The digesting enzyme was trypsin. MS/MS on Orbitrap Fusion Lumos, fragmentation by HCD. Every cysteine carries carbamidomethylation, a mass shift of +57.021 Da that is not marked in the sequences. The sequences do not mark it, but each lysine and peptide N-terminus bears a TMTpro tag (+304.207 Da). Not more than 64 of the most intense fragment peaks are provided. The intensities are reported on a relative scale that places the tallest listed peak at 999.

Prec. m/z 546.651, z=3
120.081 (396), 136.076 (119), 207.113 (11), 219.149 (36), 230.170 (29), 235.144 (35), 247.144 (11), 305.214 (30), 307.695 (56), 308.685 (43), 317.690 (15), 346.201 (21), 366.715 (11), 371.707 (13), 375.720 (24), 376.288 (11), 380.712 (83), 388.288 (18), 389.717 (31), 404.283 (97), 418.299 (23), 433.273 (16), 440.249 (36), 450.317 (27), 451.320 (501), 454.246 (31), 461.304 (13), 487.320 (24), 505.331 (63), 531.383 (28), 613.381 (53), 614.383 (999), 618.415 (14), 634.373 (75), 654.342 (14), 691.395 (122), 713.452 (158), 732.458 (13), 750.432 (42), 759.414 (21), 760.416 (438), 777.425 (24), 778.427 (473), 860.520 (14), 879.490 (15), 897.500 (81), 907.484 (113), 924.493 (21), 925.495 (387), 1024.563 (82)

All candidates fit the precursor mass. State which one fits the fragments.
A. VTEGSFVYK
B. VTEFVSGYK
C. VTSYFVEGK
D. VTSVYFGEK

A, peptide VTEGSFVYK. The matched b and y ions number 12 for A, 7 for B, 3 for C and 3 for D.

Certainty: near certain, 99%
Fragment annotation: y2 at 614.383, y1 at 451.320, b5 at 778.427, b5-18 at 760.416, Imm-F at 120.081, b6 at 925.495, y3 at 713.452, b4 at 691.395, Imm-Y at 136.076, b6-18 at 907.484, b1 at 404.283, b7 at 1024.563, a6 at 897.500, b3 at 634.373, b2 at 505.331, y2(2+) at 307.695, a5 at 750.432, int FV-28 at 219.149, cleaved tag at 305.214, b2-18 at 487.320, y4 at 860.520, int FV at 247.144, a1 at 376.288